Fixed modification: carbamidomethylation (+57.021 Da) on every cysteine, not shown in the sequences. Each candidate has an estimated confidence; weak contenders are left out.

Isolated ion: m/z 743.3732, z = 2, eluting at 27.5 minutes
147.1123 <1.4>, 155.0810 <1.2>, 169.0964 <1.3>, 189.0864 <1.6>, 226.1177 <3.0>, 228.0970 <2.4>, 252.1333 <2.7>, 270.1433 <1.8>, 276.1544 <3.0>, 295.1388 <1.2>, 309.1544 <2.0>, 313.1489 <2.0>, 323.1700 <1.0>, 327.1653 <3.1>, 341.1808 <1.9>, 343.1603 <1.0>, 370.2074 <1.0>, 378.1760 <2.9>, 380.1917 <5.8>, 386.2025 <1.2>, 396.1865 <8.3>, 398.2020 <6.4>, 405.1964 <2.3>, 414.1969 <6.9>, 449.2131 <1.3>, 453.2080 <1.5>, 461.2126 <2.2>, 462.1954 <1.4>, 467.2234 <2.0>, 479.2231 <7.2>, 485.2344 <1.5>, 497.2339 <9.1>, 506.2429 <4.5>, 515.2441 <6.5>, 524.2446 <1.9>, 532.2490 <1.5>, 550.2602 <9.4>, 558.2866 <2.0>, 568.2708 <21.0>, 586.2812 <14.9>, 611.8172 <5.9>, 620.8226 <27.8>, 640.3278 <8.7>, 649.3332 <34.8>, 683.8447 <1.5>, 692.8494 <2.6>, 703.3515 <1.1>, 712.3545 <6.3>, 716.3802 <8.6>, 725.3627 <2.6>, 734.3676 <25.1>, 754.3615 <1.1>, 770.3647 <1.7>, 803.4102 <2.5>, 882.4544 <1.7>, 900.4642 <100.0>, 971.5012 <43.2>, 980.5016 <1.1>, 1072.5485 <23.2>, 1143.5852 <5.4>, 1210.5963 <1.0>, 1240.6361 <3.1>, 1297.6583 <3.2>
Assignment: TSGPATAPSPLTEEK (confident)
Modified residues: none; Theoretical neutral mass: 1484.7359 Da; Error: -2.7 ppm; Share of listed intensity explained: 87%; Backbone bonds with an ion: 13 of 14; Order not shown by the fragments: P10-L11
Peak annotations: 147.1123 y1 | 155.0810 internal-GP | 169.0964 internal-PA | 189.0864 b2 | 226.1177 internal-GPA | 228.0970 b3-H2O | 252.1333 internal-PAT-H2O | 270.1433 internal-PAT | 276.1544 y2 | 313.1489 internal-SGPA | 327.1653 internal-GPAT | 341.1808 internal-PATA | 343.1603 b4 | 386.2025 a5 | 396.1865 b5-H2O | 405.1964 y3 | 414.1969 b5 | 497.2339 b6-H2O | 506.2429 y4 | 515.2441 b6 | 558.2866 a7 | 568.2708 b7-H2O | 586.2812 b7 | 611.8172 y12-H2O^2 | 620.8226 y12^2 | 640.3278 y13-H2O^2 | 649.3332 y13^2 | 683.8447 y14-H2O^2 | 692.8494 y14^2 | 716.3802 y6 | 734.3676 parent-H2O^2 | 770.3647 b9 | 803.4102 y7 | 882.4544 y8-H2O | 900.4642 y8 | 971.5012 y9 | 980.5016 b11 | 1072.5485 y10 | 1143.5852 y11 | 1210.5963 b13 | 1240.6361 y12 | 1297.6583 y13

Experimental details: Sample conditions: run type: standard. Note that fragmentation was by HCD. These are synthetic peptides, not a digest.